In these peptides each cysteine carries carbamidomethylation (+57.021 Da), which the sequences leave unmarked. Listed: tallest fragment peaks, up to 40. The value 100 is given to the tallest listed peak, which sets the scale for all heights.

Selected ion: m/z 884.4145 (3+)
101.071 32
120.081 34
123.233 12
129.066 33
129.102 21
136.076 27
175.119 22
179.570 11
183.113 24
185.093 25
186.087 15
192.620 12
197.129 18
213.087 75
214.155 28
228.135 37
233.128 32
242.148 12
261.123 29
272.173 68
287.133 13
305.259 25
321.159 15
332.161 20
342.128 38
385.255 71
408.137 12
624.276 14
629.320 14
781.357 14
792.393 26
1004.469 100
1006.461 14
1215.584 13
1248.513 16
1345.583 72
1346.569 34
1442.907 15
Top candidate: GAVPYAYTANLGQPDEPDYEDIPR
Assignment confidence: good, 90%
Modifications: none
Monoisotopic mass: 2650.2187 Da
Error: +1.1 ppm
Intensity explained: 71%
Backbone bonds with an ion: 9 of 23
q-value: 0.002
Source protein: Argininosuccinate synthase (argG, Q0JY61)
Taxon: Cupriavidus necator
Stretches of unproven order: G1-A2, P4-Q13, P14-E16, P17-D18, E20-D21
Fragment annotation:
175.119 → y1 +R
272.173 → y2 +P
385.255 → y3 +I
629.320 → y5 +ED
792.393 → y6 +Y
1004.469 → y8 +PD
1345.583 → y11 +PDE
129.066 → b2 +GA
228.135 → b3 +V
101.071 → a2
185.093 → int. PD-CO
186.087 → int. AN
197.129 → int. VP
213.087 → int. PD
233.128 → int. PY-CO
261.123 → int. PY
287.133 → int. TAN
332.161 → int. PYA
342.128 → int. PDE
408.137 → int. DYE
136.076 → immonium Y

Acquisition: Species: Cupriavidus necator H16. Biotinylated promoter DNA on streptavidin magnetic beads pulled down proteins from French-press lysates. Eluates were separated by SDS-PAGE, then in-gel reduced, alkylated and trypsin-digested, and desalted on C18 StageTips. Analysis used a 50 cm C18 nanoLC column on a Q Exactive HF, DDA top10 HCD. Conditions of this sample: strain: Re2058/pCB113 (derived from H16); material: promoter pull-down eluate from crude protein extract; medium: mineral salts medium with canola oil and urea; treatment: promoter DNA pull-down. Protein cleavage by trypsin. Spectrometer: Q Exactive HF. These are deconvoluted peaks, so an ion of higher charge, the precursor included, can appear at its 1+ m/z.